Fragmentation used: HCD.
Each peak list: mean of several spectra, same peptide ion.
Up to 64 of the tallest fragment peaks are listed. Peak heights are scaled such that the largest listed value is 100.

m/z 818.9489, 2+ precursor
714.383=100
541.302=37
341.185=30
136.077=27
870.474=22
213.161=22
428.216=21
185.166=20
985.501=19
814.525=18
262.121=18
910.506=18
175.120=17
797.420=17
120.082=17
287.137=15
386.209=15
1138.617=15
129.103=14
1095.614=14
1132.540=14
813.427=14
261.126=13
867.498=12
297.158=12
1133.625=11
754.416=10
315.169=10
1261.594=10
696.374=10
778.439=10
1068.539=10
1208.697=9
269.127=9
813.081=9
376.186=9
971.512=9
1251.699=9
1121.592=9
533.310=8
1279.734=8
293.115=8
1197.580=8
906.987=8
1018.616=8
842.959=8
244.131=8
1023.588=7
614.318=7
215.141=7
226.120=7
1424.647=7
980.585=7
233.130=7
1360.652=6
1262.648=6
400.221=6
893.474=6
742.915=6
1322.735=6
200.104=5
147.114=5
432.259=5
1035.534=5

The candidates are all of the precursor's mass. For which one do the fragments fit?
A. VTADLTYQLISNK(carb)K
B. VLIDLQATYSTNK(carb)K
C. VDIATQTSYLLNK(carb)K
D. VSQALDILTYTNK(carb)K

Answer: D

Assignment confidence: near certain, 99%
Peak identities: 147.114 is y1+ | 432.259 is y3+ | 533.310 is y4+ | 696.374 is y5+ | 797.420 is y6+ | 910.506 is y7+ | 1023.588 is y8+ | 1138.617 is y9+ | 1251.699 is y10+ | 1322.735 is y11+ | 315.169 is b3+ | 386.209 is b4+ | 614.318 is b6+ | 129.103 is y1-H2O+ | 893.474 is y7-NH3+ | 1121.592 is y9-NH3+ | 297.158 is b3-H2O+ | 269.127 is int. SQA-H2O | 287.137 is int. SQA | 400.221 is int. SQAL | 428.216 is int. QALD | 136.077 is immonium Y